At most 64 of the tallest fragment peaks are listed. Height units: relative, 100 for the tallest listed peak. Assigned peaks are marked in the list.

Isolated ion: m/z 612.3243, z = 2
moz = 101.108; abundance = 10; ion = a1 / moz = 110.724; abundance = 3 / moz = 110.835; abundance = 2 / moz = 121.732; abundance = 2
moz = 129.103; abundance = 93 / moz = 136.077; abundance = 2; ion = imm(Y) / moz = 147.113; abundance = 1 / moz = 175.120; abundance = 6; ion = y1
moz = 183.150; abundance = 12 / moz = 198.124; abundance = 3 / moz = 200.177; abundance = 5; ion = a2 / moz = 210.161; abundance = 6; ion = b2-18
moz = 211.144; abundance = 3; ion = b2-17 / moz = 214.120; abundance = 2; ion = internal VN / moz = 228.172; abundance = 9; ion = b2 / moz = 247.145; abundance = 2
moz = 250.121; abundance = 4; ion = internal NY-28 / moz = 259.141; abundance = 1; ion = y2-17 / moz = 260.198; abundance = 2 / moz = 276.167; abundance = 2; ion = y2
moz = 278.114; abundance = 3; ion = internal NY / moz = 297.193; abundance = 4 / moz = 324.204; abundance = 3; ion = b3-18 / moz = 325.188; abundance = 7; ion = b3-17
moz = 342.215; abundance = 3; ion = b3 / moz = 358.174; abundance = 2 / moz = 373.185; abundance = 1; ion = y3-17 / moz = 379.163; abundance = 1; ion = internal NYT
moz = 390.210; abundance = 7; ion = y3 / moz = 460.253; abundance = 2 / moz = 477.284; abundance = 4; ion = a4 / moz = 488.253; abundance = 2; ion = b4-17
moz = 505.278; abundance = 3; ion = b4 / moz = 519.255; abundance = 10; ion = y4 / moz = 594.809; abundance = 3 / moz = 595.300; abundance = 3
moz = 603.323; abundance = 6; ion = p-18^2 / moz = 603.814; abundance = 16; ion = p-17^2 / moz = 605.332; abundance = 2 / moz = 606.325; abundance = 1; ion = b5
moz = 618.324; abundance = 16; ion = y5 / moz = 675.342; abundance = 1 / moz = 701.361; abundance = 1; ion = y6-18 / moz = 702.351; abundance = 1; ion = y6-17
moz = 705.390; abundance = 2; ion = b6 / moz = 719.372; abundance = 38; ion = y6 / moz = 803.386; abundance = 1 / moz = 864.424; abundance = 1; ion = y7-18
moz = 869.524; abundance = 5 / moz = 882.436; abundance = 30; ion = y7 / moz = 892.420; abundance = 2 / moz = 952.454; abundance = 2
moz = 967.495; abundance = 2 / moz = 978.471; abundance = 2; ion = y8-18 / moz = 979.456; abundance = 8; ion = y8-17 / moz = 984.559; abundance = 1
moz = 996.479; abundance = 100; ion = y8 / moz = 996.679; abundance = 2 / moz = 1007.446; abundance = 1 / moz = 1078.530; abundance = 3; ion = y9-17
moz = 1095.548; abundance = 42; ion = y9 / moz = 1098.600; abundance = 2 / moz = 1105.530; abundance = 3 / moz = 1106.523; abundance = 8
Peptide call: KVNYTVENTR 0.99
Modified residues: none
Chemical formula: C52H86N16O18
Theoretical neutral mass: 1222.6306 Da
Mass error: +2.8 ppm
Share of listed intensity explained: 69%
Cleavages seen: 9 of 9
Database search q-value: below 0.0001
Precursor neutral mass: 1222.634 Da

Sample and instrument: The biological material was derived from Desulfofundulus sp. TPOSR. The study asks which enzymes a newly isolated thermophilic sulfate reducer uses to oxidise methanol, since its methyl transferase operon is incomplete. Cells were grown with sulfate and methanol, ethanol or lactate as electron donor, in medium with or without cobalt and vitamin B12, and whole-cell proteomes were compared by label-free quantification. Sample details: strain: TPOSR (DSM 110707); genome: GCF_011393055.1; material: cells; treatment: lactate (20 mM) as electron donor; time: mid-exponential phase. The peptides result from digestion with trypsin. Mass spectrometer: Orbitrap Exploris 480. Fragmentation method: HCD.